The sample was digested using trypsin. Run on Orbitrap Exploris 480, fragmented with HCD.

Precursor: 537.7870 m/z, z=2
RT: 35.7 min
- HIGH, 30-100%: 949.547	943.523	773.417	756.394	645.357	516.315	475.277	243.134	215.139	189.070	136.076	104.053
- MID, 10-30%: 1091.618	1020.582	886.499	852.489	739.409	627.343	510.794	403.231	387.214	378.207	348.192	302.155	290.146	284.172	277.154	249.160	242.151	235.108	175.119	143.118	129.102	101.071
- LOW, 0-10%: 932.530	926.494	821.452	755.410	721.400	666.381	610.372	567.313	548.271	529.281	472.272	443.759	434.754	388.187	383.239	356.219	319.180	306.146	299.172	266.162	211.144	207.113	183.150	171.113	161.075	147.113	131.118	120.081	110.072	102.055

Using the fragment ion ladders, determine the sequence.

Precursor (2+) at m/z 537.7870: neutral mass 1073.559 Da.

y series, read from the C-terminus, beginning at water plus a proton (19.018):
y1 175.119: +156.101 = R
y2 290.146: +115.027 = D
y3 403.231: +113.085 = L/I
y4 516.315: +113.084 = L/I
y5 645.357: +129.042 = E
y6 773.417: +128.060 = Q
y7 886.499: +113.082 = L/I
y8 943.523: +57.024 = G
Intact peptide (MH+) less the final y ion: 131.04 = M

Here is the b series, read from the N-terminus and starting from a proton (1.007):
b2 189.070: +188.063 = a gap consistent with G + M, or S + T
b3 302.155: +113.085 = L/I

The spectrum is assigned to MGLQELLDR, calculated mass 1073.554 Da. These steps cannot tell L from I.

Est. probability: 99%
Ion assignments:
m/z 175.119: y(1)
m/z 290.146: y(2)
m/z 403.231: y(3)
m/z 516.315: y(4)
m/z 645.357: y(5)
m/z 773.417: y(6)
m/z 387.214: y(6)^2
m/z 886.499: y(7)
m/z 443.759: y(7)^2
m/z 943.523: y(8)
m/z 189.070: b(2)
m/z 302.155: b(3)
m/z 627.343: y(5)-H2O
m/z 755.410: y(6)-H2O
m/z 756.394: y(6)-NH3
m/z 378.207: y(6)-H2O^2
m/z 434.754: y(7)-H2O^2
m/z 926.494: y(8)-NH3
m/z 161.075: a(2)
m/z 143.118: int GL-CO
m/z 171.113: int GL
m/z 215.139: int EL-CO
m/z 242.151: int LQ
m/z 243.134: int EL
m/z 299.172: int GLQ
m/z 356.219: int ELL
m/z 101.071: imm. Q
m/z 102.055: imm. E
m/z 104.053: imm. M